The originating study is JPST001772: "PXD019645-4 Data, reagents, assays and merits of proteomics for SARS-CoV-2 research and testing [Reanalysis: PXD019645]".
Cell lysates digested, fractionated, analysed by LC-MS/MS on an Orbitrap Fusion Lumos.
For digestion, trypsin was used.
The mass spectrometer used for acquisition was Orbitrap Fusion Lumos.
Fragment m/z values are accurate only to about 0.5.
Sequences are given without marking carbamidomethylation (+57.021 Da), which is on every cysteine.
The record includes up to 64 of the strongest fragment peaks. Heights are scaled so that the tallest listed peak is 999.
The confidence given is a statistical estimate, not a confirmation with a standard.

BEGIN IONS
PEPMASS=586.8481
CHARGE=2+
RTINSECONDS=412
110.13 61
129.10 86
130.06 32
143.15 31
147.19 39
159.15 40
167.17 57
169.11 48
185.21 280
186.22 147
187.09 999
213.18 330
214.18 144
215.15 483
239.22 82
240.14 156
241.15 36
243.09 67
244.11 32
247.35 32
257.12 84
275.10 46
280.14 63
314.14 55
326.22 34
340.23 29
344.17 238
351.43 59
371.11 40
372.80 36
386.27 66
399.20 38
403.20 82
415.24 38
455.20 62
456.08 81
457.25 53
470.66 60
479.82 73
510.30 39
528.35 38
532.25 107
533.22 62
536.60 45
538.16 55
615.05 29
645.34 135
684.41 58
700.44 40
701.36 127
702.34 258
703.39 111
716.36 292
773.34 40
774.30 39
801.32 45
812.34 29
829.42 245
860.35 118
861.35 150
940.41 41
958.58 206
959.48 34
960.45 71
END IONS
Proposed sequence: TLEIALEQKK
Confidence in the match: near certain, 99%
Mods: none; Formula: C52H93N13O17; Monoisotopic mass: 1171.6812 Da; Share of listed intensity explained: 51%; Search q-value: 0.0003
Annotation:
mz,ion
147.19,y(1)
275.10,y(2)
403.20,y(3)
532.25,y(4)
645.34,y(5)
716.36,y(6)
829.42,y(7)
415.24,y(7)++
958.58,y(8)
479.82,y(8)++
215.15,b(2)
344.17,b(3)
457.25,b(4)
528.35,b(5)
129.10,y(1)-H2O
257.12,y(2)-H2O
386.27,y(3)-NH3
940.41,y(8)-H2O
326.22,b(3)-H2O
510.30,b(5)-H2O
187.09,a(2)
959.48,y(8) iso1